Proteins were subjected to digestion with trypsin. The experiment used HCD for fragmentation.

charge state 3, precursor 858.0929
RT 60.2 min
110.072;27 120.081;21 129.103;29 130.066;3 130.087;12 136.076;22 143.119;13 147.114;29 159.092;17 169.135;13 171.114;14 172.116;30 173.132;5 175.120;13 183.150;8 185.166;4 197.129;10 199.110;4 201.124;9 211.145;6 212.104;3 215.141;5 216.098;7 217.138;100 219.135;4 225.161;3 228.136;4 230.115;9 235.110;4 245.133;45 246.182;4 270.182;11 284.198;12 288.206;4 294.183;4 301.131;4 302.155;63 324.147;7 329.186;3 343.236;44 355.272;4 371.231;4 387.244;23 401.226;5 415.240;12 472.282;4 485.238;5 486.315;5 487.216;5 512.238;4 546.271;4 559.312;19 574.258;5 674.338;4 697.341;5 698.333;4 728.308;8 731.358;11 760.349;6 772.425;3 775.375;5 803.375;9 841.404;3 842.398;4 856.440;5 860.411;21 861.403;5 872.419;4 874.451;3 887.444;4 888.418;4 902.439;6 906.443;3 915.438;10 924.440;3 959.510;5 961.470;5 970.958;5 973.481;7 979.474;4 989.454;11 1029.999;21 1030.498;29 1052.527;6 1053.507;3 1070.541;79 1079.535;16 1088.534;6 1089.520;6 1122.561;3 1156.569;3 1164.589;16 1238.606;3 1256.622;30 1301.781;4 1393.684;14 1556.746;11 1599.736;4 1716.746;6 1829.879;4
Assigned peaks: 147.114 y1, 246.182 y2, 343.236 y3, 472.282 y4, 559.312 y5, 674.338 y6, 731.358 y7, 860.411 y8, 973.481 y9, 1070.541 y10, 1256.622 y11, 1393.684 y12, 697.341 y12++, 1556.746 y13, 1829.879 y16, 915.438 y16++, 979.474 y17++, 1029.999 y18++, 1079.535 y19++, 1164.589 y21++, 245.133 b2, 302.155 b3, 415.240 b4, 129.103 y1-H2O, 130.087 y1-NH3, 842.398 y8-H2O, 1052.527 y10-H2O, 1053.507 y10-NH3, 1238.606 y11-H2O, 906.443 y16-H2O++, 970.958 y17-NH3++, 217.138 a2, 387.244 a4, 143.119 int(LG-CO), 169.135 int(PV-CO), 171.114 int(LG), 183.150 int(PI-CO), 197.129 int(PV), 201.124 int(VT), 211.145 int(PI), 212.104 int(TQ-H2O), 216.098 int(QS), 230.115 int(TQ), 270.182 int(GLV), 284.198 int(LGL), 301.131 int(YH), 324.147 int(HW), 329.186 int(VTQ), 371.231 int(GLVT), 512.238 int(PIEGD), 110.072 immonium H, 136.076 immonium Y, 159.092 immonium W, 1030.498 y18++ M+1
Peptide call: MLGLVTQSSVYHWPIEGDSEPVK [confident]
Formula: C116H178N28O36S; Calculated mass: 2571.2679 Da; Mass error: -4.3 ppm; Bond coverage: 19 of 22; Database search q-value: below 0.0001; Stretches of unproven order: M1-L2, S8-V10